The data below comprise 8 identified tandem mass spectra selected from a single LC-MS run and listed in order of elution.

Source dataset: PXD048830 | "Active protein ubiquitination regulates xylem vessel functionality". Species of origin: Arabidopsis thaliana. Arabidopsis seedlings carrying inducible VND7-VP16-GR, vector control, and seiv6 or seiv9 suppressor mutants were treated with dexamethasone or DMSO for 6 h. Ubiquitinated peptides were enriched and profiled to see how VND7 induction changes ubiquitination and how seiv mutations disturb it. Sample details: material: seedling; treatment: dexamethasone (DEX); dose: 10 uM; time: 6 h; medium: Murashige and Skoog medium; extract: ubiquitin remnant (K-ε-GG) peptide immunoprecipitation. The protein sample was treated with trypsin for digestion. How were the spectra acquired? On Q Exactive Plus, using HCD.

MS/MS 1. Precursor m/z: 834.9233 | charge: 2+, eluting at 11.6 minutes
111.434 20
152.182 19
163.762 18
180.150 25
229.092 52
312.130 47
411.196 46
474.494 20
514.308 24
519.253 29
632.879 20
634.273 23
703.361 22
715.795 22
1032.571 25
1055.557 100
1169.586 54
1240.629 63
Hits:
- NNTVANPTSQQPK(+114.04)R | 90%
Calculated mass: 1667.8339 Da
Bonds covered: 5 of 13
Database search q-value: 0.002
Peak assignments: 229.092 b(2), 312.130 b(3)-H2O, 411.196 b(4)-H2O, 514.308 y(3), 1055.557 y(8), 1169.586 y(9), 1240.629 y(10)

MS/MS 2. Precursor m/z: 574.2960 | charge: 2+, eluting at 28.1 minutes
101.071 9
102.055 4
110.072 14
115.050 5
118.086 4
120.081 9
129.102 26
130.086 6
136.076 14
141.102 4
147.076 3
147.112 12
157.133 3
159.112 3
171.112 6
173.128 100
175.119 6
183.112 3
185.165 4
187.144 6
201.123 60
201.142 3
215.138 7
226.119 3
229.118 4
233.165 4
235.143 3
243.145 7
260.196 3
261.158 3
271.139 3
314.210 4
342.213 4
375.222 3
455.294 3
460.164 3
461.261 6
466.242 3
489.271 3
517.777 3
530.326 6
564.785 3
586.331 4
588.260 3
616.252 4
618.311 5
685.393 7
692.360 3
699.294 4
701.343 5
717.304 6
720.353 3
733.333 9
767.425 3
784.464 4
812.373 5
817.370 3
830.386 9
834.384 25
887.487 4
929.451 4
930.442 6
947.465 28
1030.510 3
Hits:
- TVITDENKEV | 99%
Calculated mass: 1146.5768 Da
Bonds covered: 7 of 9
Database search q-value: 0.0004
Protein match: Uncharacterized protein At5g48480 (At5g48480, Q9LV66)
Organism: Arabidopsis thaliana
Peak assignments: 102.055 imm(E), 118.086 y(1), 173.128 a(2), 183.112 b(2)-H2O, 187.144 int. IT-CO, 201.123 b(2), 215.138 int. IT, 229.118 y(2)-H2O, 243.145 int. NK, 314.210 b(3), 375.222 y(3), 460.164 int. TDEN, 489.271 y(4), 618.311 y(5), 733.333 y(6), 817.370 y(7)-NH3, 834.384 y(7), 929.451 y(8)-H2O, 930.442 y(8)-NH3, 947.465 y(8), 1030.510 b(9)

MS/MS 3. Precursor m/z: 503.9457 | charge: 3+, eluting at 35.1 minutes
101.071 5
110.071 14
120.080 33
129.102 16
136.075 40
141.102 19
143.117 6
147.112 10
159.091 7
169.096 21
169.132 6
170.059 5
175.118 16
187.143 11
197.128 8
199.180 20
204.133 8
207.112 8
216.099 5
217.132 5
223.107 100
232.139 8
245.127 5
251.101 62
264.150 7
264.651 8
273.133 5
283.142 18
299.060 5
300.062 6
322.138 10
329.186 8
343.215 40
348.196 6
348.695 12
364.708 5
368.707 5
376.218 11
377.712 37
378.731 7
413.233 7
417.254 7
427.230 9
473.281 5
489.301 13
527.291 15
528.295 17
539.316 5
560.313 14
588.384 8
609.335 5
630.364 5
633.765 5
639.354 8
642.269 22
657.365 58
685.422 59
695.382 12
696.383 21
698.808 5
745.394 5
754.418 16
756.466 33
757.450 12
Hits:
- FPTK(+114.04)PAPPSQAVR | 99%
Calculated mass: 1508.8100 Da
Bonds covered: 7 of 12
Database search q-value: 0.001
Protein match: RGG repeats nuclear RNA binding protein C (RGGC, Q9LVT8)
Organism: Arabidopsis thaliana
Peak assignments: 101.071 imm(Q), 120.080 imm(F), 175.118 y(1), 217.132 a(2), 245.127 b(2), 329.186 y(6) 2+, 368.707 y(7)-H2O 2+, 377.712 y(7) 2+, 413.233 y(8) 2+, 427.230 b(7) 2+, 473.281 y(4), 560.313 y(5), 609.335 int. PTK(+114.04)PA, 639.354 y(6)-H2O, 657.365 y(6), 754.418 y(7)

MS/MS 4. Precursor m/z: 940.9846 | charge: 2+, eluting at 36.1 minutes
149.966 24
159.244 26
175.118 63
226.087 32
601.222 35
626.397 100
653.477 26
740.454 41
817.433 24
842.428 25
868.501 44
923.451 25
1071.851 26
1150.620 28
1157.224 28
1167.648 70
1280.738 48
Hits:
- NNDQELGK(+114.04)QNPQLLR | 90%
Calculated mass: 1879.9500 Da
Bonds covered: 6 of 14
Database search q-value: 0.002
Protein match: Ubiquitin receptor RAD23 (RAD23B, F4IF83)
Organism: Arabidopsis thaliana
Peak assignments: 175.118 y(1), 601.222 b(5), 626.397 y(5), 740.454 y(6), 868.501 y(7), 1150.620 y(9)-NH3, 1167.648 y(9), 1280.738 y(10)

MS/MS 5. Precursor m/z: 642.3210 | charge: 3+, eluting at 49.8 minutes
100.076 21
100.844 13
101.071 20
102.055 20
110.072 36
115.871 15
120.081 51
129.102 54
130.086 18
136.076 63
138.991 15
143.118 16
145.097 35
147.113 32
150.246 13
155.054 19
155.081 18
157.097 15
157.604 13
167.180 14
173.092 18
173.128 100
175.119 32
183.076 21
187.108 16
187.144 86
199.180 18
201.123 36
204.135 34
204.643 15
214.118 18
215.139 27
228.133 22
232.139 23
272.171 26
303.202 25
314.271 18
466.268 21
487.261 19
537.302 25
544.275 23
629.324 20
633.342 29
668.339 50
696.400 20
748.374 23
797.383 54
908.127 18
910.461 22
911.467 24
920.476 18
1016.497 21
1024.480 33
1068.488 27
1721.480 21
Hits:
- ATAK(+114.04)DSNVNLEMAYVGK | 99%
Calculated mass: 1923.9360 Da
Bonds covered: 9 of 16
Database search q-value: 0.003
Peak assignments: 102.055 imm(E), 129.102 y(1)-H2O, 130.086 y(1)-NH3, 136.076 imm(Y), 145.097 a(2), 147.113 y(1), 155.081 b(2)-H2O, 173.092 b(2), 187.108 y(2)-NH3, 204.135 y(2), 303.202 y(3), 466.268 y(4), 537.302 y(5), 668.339 y(6), 797.383 y(7), 910.461 y(8), 911.467 y(8) isotope

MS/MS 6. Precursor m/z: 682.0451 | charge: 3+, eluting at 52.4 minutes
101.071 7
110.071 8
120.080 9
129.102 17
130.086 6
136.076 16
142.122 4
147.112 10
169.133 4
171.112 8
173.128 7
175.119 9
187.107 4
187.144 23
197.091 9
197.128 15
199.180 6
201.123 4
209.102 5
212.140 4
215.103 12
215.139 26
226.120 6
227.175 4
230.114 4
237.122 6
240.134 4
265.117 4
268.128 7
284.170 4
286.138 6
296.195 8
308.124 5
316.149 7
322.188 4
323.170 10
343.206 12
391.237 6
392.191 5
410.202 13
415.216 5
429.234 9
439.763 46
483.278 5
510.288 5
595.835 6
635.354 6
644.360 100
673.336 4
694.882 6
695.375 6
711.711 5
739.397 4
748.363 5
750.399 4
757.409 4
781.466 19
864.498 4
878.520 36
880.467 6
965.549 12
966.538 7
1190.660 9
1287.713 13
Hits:
- LTVDVQTPPQSPPVK(+114.04)PAR | 99%
Calculated mass: 2043.1113 Da
Bonds covered: 10 of 17
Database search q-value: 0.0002
Peak assignments: 101.071 imm(Q), 173.128 int. TV-CO, 175.119 y(1), 187.107 int. VD-CO, 187.144 a(2), 197.128 b(2)-H2O, 201.123 int. TV, 215.103 int. VD, 215.139 b(2), 226.120 int. PQ, 230.114 int. QT, 296.195 b(3)-H2O, 316.149 int. TVD, 323.170 int. PPQ, 343.206 y(3), 391.237 y(6) 2+, 410.202 int. PPQS, 415.216 int. TVDV, 429.234 b(4), 439.763 y(7) 2+, 483.278 y(8) 2+, 510.288 b(5)-H2O, 595.835 y(10) 2+, 635.354 y(11)-H2O 2+, 644.360 y(11) 2+, 694.882 y(12) 2+, 739.397 b(7)-H2O, 750.399 y(13)-NH3 2+, 757.409 b(7), 781.466 y(6), 878.520 y(7), 965.549 y(8), 1190.660 y(10), 1287.713 y(11)

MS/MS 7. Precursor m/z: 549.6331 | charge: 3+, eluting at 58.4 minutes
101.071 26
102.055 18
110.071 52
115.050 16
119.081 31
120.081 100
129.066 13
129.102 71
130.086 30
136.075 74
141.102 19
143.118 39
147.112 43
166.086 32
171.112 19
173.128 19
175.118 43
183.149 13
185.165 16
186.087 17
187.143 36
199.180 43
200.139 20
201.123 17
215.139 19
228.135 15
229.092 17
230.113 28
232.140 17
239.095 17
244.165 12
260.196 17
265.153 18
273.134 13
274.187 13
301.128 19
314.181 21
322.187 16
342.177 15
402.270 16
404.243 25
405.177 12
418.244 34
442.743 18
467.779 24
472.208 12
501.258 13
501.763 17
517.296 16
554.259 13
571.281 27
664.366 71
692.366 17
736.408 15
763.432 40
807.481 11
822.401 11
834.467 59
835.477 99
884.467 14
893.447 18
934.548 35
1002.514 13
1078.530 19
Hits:
- TQQNVK(+114.04)AVFDAAIK | 99%
Calculated mass: 1645.8788 Da
Bonds covered: 10 of 13
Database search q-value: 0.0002
Peak assignments: 101.071 imm(Q), 120.081 imm(F), 129.102 y(1)-H2O, 130.086 y(1)-NH3, 147.112 y(1), 230.113 b(2), 260.196 y(2), 342.177 int. QNV, 402.270 y(4), 405.177 int. FDAA, 472.208 b(4), 517.296 y(5), 554.259 b(5)-NH3, 571.281 b(5), 664.366 y(6), 763.432 y(7), 834.467 y(8)

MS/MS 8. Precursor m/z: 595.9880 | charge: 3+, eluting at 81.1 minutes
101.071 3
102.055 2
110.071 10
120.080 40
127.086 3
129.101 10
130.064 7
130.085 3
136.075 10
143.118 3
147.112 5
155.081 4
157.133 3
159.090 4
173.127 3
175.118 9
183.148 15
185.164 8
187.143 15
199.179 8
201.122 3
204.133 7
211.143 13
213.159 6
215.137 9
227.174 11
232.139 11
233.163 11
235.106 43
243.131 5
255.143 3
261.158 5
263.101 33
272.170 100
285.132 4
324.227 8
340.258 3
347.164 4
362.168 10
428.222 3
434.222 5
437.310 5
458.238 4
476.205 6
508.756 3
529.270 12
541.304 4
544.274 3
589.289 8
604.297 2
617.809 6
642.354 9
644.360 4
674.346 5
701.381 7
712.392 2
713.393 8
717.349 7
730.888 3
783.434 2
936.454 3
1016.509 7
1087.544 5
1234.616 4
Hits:
- DFVLELNK(+114.04)ALAADPR | 99%
Calculated mass: 1784.9421 Da
Bonds covered: 9 of 14
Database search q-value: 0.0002
Protein match: Caffeoyl-CoA O-methyltransferase 1 (CCOAOMT1, O49499)
Organism: Arabidopsis thaliana
Peak assignments: 102.055 imm(E), 120.080 imm(F), 175.118 y(1), 185.164 int. VL-CO, 213.159 int. VL, 215.137 int. LE-CO, 235.106 a(2), 243.131 int. LE, 255.143 y(2)-NH3, 263.101 b(2), 272.170 y(2), 362.168 b(3), 428.222 int. NK(+114.04)A, 458.238 y(4), 529.270 y(5), 541.304 int. LNK(+114.04)A, 604.297 b(5), 642.354 y(6), 713.393 y(7)